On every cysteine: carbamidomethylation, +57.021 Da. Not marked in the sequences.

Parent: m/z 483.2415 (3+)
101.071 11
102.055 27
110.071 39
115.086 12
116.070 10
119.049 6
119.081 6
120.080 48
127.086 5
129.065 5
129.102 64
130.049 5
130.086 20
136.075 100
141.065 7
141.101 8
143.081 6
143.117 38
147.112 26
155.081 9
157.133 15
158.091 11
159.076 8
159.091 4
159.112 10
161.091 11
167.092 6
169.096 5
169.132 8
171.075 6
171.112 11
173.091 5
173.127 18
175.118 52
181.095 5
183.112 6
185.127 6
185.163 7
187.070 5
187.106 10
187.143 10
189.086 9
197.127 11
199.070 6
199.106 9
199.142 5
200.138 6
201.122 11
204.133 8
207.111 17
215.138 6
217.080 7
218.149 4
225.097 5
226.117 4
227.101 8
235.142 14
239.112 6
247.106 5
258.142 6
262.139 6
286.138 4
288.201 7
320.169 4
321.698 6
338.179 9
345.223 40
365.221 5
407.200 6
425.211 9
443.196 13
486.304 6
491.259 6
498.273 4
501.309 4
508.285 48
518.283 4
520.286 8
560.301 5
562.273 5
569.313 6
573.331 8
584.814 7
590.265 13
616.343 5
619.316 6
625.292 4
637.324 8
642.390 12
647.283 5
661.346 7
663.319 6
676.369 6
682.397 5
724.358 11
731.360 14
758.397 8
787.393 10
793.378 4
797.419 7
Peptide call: VTHSIADSEYGIR
Est. probability: 90%
Could also be: n/a
Calculated monoisotopic mass: 1446.7103 Da
Precursor error: -5.3 ppm
Explained intensity: 37%
Source protein: Galactokinase (GALK1, B7G669)
Species: Phaeodactylum tricornutum
Observed mass: 1446.703 Da
Assignments:
- immonium Y, 136.075
- y1, 175.118
- y4, 508.285
- y3, 345.223
- immonium H, 110.071
- immonium E, 102.055
- a2, 173.127
- y1-17, 158.091
- b2, 201.122
- b7, 724.358
- b4, 425.211
- b3, 338.179
- b5-18, 520.286
- y5, 637.324
- y2, 288.201
- b4-18, 407.200
- y5-18, 619.316
- y4-17, 491.259
- b2-18, 183.112
- b3-18, 320.169
- b8-18, 793.378

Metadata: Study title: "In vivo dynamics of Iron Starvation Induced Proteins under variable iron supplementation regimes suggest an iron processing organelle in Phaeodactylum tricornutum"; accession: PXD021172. Source organism: Phaeodactylum tricornutum. Sample conditions: material: cells. Protease: trypsin. The spectra were recorded on Q Exactive Plus.